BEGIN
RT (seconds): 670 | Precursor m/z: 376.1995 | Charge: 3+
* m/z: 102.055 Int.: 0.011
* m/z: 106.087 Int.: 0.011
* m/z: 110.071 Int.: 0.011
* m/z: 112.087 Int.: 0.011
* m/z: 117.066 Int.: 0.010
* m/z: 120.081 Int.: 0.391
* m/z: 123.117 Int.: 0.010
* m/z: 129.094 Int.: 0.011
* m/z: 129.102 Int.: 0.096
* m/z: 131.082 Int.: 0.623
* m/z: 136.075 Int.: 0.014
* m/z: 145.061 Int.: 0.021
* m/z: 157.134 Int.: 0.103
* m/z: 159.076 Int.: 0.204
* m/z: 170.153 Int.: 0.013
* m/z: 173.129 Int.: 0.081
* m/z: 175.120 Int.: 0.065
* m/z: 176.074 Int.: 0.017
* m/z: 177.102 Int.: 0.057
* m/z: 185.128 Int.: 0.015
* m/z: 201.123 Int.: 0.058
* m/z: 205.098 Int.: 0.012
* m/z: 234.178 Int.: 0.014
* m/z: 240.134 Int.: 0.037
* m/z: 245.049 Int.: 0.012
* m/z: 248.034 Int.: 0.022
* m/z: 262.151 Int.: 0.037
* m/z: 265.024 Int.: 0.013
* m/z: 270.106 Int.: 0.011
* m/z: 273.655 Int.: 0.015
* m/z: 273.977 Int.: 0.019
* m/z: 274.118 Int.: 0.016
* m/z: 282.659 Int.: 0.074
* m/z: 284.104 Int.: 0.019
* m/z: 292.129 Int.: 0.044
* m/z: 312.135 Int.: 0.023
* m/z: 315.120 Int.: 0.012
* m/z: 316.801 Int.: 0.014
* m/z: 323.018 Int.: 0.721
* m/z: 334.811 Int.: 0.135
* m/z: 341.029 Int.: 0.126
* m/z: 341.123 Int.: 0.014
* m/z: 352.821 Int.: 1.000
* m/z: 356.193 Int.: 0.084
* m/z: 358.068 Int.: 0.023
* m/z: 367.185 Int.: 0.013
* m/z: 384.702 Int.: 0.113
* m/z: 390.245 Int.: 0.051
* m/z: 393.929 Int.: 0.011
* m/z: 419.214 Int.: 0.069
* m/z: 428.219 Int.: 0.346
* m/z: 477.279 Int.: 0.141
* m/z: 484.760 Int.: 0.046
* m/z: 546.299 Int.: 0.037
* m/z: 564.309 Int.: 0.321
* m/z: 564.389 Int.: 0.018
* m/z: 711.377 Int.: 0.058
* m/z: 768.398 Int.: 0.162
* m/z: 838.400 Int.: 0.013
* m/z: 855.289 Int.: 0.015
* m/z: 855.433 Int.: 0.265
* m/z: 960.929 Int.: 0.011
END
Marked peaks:
y1 +R: 175.120
y2 +S: 262.151
y3 +K: 390.245
y4 +S: 477.279
y5 +S: 564.309
y5²⁺: 282.659
y6 +F: 711.377
y6²⁺: 356.193
y7 +G: 768.398
y7²⁺: 384.702
y8 +S: 855.433
y8²⁺: 428.219
y9²⁺ +I: 484.760
b2 +SA: 159.076
y5-H2O: 546.299
y5-H2O²⁺: 273.655
y8-NH3: 838.400
y8-H2O²⁺: 419.214
a2: 131.082
internal SG-CO: 117.066
internal SG: 145.061
internal AI-CO: 157.134
internal IS-CO: 173.129
internal GF-CO: 177.102
internal AI: 185.128
internal IS: 201.123
internal GF: 205.098
internal SGF-H2O: 274.118
internal SGF: 292.129
Imm-R-NH3: 112.087
Imm-F: 120.081
Peptide candidates:
#1 SAISGFSSKSR [almost certain]
Molecular formula: C47H79N15O17
Cleavages seen: 9 of 10
Organism: Homo sapiens
Precursor neutral mass: 1125.577 Da
Residues whose order the peaks leave open: S1-A2

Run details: The sample under study is from Homo sapiens. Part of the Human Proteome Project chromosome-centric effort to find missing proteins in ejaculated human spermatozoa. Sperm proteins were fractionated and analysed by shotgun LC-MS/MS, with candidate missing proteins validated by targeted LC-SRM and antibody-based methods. Digestion of the proteins employed trypsin. The fragmentation method was HCD.